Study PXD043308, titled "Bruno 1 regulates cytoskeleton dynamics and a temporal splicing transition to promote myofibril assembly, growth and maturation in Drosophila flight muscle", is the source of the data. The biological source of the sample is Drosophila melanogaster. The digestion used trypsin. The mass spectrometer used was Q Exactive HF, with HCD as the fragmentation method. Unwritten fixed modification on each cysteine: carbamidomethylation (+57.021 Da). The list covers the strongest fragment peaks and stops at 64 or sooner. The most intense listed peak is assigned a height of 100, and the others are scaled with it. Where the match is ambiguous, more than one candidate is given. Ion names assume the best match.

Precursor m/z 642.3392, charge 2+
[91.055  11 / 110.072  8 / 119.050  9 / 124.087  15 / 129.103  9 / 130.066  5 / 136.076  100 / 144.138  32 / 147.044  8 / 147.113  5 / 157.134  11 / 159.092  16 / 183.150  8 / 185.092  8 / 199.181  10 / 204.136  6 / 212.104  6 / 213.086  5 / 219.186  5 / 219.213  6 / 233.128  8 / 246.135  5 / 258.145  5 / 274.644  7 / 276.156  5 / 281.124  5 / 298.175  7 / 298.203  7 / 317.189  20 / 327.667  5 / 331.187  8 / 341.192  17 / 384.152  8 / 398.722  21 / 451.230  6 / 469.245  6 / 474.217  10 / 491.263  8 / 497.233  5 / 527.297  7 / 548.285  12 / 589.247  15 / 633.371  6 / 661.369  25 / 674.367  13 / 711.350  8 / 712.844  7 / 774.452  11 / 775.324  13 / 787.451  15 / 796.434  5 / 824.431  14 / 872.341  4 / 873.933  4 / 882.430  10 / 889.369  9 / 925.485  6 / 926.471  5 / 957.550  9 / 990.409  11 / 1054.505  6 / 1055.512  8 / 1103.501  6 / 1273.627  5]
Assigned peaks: 147.113 (y1), 204.136 (y2), 341.192 (y3), 527.297 (y5), 674.367 (y6), 787.451 (y7), 957.550 (y9), 213.086 (b2), 384.152 (b4), 497.233 (b5), 129.103 (y1-H2O), 925.485 (b9-H2O), 926.471 (b9-NH3), 185.092 (a2), 469.245 (a5), 110.072 (immonium H)
Putative IDs:
1. DPNGLLFSVHGK 99%
Modifications: none
Chemical formula: C58H90N16O17
Precursor mass error: -2.4 ppm
Explained intensity: 19%
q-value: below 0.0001
Order taken from the database: D1-P2, S8-V9